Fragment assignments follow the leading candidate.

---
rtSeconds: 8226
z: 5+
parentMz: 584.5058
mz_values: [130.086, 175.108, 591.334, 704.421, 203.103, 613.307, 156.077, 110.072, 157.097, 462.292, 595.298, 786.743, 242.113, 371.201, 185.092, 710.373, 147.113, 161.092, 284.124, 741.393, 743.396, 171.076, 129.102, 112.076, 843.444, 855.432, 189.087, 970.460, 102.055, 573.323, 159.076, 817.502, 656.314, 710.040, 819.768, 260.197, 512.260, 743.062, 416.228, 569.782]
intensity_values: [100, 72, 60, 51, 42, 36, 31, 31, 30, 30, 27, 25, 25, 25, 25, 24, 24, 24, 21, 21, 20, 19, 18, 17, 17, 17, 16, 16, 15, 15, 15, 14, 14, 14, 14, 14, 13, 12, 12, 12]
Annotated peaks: 147.113 is y1+ +K | 260.197 is y2+ +L | 462.292 is y4+ +TT | 591.334 is y5+ +E | 704.421 is y6+ +L | 817.502 is y7+ +L | 710.040 is y17+++ | 743.062 is y18+++ +V | 786.743 is y19+++ +M | 819.768 is y20+++ +V | 843.444 is y21+++ +A | 203.103 is b2+ +TT | 129.102 is y1-H2O+ | 130.086 is y1-NH3+ | 185.092 is b2-H2O+ | 175.108 is a2+ | 159.076 is SA internal | 161.092 is TS-CO internal | 171.076 is TS-H2O internal | 189.087 is TS internal | 102.055 is Imm-E | 110.072 is Imm-H | 710.373 is y17+++ iso1 | 743.396 is y18+++ iso1
Best match: TTTSAVMVHC[+57.0215]LRQKTEEELLETTLK
Posterior probability: 0.99
Alternative assignments: nothing close
Modifications: carbamidomethylation on C10; Formula: C123H212N34O43S2; Explained intensity: 68%; Species: Homo sapiens; Order not fixed by the main ion series: T3-S4, H9-E18
Likely interfering peptide: GHGFITPADGGPDIFLH, charge 3, m/z 584.29; its peaks: 156.077 is y1+ | 416.228 is y3+ | 512.260 is b5+ | 613.307 is b6+ | 741.393 is y6+ | 855.432 is y8+ | 970.460 is y9+

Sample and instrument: Organism of origin: Homo sapiens. Enzymatic digestion was performed using trypsin. Frag. method: HCD.